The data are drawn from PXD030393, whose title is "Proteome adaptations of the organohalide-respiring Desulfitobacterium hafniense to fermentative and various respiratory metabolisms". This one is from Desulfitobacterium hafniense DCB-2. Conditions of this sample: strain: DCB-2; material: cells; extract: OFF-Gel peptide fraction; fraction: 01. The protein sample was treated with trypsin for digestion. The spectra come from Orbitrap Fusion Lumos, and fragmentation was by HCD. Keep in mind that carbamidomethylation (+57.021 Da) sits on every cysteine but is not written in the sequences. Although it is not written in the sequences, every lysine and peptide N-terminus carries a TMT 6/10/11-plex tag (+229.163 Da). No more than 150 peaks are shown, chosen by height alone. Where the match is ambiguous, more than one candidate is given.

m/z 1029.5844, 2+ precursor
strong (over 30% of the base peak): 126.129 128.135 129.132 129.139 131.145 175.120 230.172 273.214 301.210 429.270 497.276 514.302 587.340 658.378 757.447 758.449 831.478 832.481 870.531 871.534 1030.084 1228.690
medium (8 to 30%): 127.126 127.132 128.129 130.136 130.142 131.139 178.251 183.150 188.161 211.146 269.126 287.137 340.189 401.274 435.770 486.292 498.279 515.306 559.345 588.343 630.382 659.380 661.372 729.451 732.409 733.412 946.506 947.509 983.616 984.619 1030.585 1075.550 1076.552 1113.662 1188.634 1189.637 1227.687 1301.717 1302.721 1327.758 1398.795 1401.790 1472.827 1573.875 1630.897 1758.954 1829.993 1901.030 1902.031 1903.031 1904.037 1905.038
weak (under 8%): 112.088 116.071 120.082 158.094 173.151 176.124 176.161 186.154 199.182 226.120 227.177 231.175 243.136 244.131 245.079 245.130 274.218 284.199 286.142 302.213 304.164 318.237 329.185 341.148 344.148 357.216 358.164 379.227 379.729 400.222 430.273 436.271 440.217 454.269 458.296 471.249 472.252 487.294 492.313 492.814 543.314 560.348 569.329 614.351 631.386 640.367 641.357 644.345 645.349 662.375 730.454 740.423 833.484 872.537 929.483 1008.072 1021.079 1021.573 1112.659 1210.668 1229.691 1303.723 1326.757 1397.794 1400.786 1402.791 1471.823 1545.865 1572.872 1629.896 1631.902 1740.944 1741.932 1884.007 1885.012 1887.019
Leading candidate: AQGTAVLIEDVAFPLER, 0.99
Calculated monoisotopic mass: 2057.1360 Da
Intensity explained: 77%
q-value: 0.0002
Neutral mass: 2057.154 Da
Annotated peaks: [(112.09, "imm. R-NH3"), (120.08, "imm. F"), (126.13, "reporter ion"), (127.13, "reporter ion"), (127.13, "reporter ion"), (128.13, "reporter ion"), (128.14, "reporter ion"), (129.13, "reporter ion"), (129.14, "reporter ion"), (130.14, "reporter ion"), (130.14, "reporter ion"), (131.14, "reporter ion"), (131.15, "reporter ion"), (158.09, "y1-NH3"), (175.12, "y1"), (176.12, "y1 isotope"), (183.15, "internal PL-CO"), (199.18, "internal LI-CO"), (211.15, "internal PL"), (227.18, "internal LI"), (230.17, "intact tag"), (231.18, "intact tag isotope"), (243.14, "internal IE"), (245.08, "internal ED"), (245.13, "internal FP"), (273.21, "a1"), (274.22, "a1 isotope"), (284.20, "internal AVL"), (286.14, "internal DVA"), (287.14, "y2-NH3"), (301.21, "b1"), (302.21, "b1 isotope"), (304.16, "y2"), (329.19, "internal GTAV"), (340.19, "internal PLE"), (344.15, "internal EDV"), (358.16, "internal IED"), (400.22, "y3-NH3"), (401.27, "a2"), (429.27, "b2"), (430.27, "b2 isotope"), (458.30, "a3"), (471.25, "internal LIED"), (472.25, "internal LIED isotope"), (486.29, "b3"), (487.29, "b3 isotope"), (497.28, "y4-NH3"), (498.28, "y4-NH3 isotope"), (514.30, "y4"), (515.31, "y4 isotope"), (559.35, "a4"), (560.35, "a4 isotope"), (569.33, "b4-H2O"), (587.34, "b4"), (588.34, "b4 isotope"), (630.38, "a5"), (631.39, "a5 isotope"), (640.37, "b5-H2O"), (641.36, "b5-NH3"), (644.35, "y5-NH3"), (645.35, "y5-NH3 isotope"), (658.38, "b5"), (659.38, "b5 isotope"), (661.37, "y5"), (662.38, "y5 isotope"), (729.45, "a6"), (730.45, "a6 isotope"), (732.41, "y6"), (733.41, "y6 isotope"), (740.42, "b6-NH3"), (757.45, "b6"), (758.45, "b6 isotope"), (831.48, "y7"), (832.48, "y7 isotope"), (833.48, "y7 2nd isotope"), (870.53, "b7"), (871.53, "b7 isotope"), (872.54, "b7 2nd isotope"), (929.48, "y8-NH3"), (946.51, "y8"), (947.51, "y8 isotope"), (983.62, "b8"), (984.62, "b8 isotope"), (1021.08, "p-NH3 2+"), (1021.57, "p-NH3 2+ isotope"), (1075.55, "y9"), (1112.66, "b9"), (1188.63, "y10"), (1210.67, "b10-NH3"), (1227.69, "b10"), (1228.69, "b10 isotope"), (1229.69, "b10 2nd isotope"), (1301.72, "y11"), (1326.76, "b11"), (1327.76, "b11 isotope"), (1397.79, "b12"), (1400.79, "y12"), (1471.82, "y13"), (1572.87, "y14"), (1629.90, "y15"), (1740.94, "y16-NH3")]